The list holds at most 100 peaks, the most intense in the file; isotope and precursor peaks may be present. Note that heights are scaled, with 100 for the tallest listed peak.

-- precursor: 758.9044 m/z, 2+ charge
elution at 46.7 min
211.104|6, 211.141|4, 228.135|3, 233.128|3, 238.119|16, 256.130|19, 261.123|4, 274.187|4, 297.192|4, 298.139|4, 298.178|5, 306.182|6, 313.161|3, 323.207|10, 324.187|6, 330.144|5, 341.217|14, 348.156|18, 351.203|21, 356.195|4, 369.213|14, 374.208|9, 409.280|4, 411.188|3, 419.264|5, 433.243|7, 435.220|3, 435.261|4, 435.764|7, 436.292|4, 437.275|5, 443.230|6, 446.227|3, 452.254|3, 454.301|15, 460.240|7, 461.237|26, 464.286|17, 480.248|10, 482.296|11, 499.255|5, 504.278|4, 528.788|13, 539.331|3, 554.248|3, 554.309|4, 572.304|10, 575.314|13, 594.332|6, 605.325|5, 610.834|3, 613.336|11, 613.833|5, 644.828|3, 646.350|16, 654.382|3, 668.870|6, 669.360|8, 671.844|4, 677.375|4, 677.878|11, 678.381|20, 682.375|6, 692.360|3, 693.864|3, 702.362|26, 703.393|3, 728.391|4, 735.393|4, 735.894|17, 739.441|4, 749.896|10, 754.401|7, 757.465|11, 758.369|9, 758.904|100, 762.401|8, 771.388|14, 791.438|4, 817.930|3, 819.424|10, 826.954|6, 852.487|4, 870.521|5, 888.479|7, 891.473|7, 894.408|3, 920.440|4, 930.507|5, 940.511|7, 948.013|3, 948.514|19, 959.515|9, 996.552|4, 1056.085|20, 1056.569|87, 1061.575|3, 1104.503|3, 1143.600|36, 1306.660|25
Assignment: LPYSPAELAATEVR, probability 0.99
Calculated monoisotopic mass: 1515.7933 Da
Error: +0.6 ppm
Explained intensity: 49%
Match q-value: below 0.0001
Observed mass: 1515.794 Da
Residues whose order the peaks leave open: E7-L8, T11-E12, V13-R14
Identified fragments: [(211.141, "b2"), (238.119, "int. SPA-H2O"), (256.130, "int. SPA"), (274.187, "y2"), (298.139, "int. PAE"), (330.144, "int. PYS-H2O"), (348.156, "int. PYS"), (356.195, "b3-H2O"), (374.208, "b3"), (433.243, "a4"), (443.230, "b4-H2O"), (461.237, "b4"), (504.278, "y4"), (528.788, "y10^2+"), (572.304, "y11^2+"), (575.314, "y5"), (644.828, "y12-H2O^2+"), (646.350, "y6"), (702.362, "y13^2+"), (749.896, "precursor-H2O^2+"), (758.904, "precursor^2+"), (888.479, "y8"), (959.515, "y9"), (1056.569, "y10"), (1143.600, "y11"), (1306.660, "y12")]

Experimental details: The material is from Arabidopsis thaliana. Experimental condition: extract: IgG bead affinity purification, in-gel tryptic digest. enzyme=trypsin. The data come from maXis.